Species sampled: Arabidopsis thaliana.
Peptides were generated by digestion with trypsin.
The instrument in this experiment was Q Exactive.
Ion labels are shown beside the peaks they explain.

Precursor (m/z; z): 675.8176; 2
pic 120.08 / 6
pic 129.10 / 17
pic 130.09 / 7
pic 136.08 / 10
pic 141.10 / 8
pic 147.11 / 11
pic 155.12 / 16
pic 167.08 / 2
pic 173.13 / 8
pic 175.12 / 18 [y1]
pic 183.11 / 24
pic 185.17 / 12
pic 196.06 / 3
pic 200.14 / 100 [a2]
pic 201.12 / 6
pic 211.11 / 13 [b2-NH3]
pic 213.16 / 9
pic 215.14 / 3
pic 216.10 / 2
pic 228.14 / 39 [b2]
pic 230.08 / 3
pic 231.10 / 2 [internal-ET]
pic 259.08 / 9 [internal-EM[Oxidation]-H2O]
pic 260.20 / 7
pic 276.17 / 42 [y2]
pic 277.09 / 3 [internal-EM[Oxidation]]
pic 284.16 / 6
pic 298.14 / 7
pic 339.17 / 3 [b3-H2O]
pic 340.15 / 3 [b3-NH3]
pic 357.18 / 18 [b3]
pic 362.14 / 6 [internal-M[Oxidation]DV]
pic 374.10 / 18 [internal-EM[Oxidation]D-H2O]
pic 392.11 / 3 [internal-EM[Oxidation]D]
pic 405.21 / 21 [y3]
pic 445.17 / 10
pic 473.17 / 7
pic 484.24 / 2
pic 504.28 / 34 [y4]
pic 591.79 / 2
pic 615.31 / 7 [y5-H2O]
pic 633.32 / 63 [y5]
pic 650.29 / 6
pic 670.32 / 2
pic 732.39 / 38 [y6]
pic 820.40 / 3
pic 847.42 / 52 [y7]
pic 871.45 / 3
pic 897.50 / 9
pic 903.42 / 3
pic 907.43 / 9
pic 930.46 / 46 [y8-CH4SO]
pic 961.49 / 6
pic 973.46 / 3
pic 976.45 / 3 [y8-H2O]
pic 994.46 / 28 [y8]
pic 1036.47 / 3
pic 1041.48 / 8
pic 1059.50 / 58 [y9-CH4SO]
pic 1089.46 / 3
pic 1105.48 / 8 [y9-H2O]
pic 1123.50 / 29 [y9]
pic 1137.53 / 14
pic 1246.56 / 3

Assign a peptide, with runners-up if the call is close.
1. NLEM[Oxidation]DVEVETR - 0.99

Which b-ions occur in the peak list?
b2 and b3.